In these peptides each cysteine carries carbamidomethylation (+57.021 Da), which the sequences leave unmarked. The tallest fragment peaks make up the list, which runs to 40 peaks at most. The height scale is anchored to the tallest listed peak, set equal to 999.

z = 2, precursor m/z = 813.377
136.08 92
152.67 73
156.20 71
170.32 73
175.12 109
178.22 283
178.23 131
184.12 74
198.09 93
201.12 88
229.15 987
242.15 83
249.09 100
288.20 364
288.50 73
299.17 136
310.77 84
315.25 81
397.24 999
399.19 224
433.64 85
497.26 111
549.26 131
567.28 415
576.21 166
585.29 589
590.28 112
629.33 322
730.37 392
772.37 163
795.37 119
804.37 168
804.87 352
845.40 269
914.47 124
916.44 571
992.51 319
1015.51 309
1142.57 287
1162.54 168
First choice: QSFTM(ox)VADTPEN(deam)LR (99%)
Modified residues: oxidation on M5 and deamidation on N12; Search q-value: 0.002; Source protein: LIM and SH3 domain protein 1 (LASP1, Q14847); Residues: 60-73; Observed mass: 1624.739 Da; Order not shown by the fragments: Q1-T4, P10-N12
Fragment matches: y(1) (175.12), b(2)-H2O (198.09), y(2) (288.20), y(5) (629.33), y(6) (730.37), precursor-H2O²⁺ (804.37), precursor-NH3²⁺ (804.87), y(7) (845.40), y(8) (916.44), y(9) (1015.51), y(10) (1162.54)

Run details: The sample was sourced from Homo sapiens. The study characterizes the extracellular matrix of primary liver cancers (hepatocellular carcinoma and cholangiocarcinoma) by decellularizing tumor and adjacent liver tissue and profiling the matrix proteome, alongside mechanical testing. Tumor and adjacent non-tumor matrix scaffolds from patients were analyzed by label-free proteomics, some with repeat injections. Digestion: trypsin. Recorded with HCD fragmentation (instrument: Orbitrap Fusion Lumos).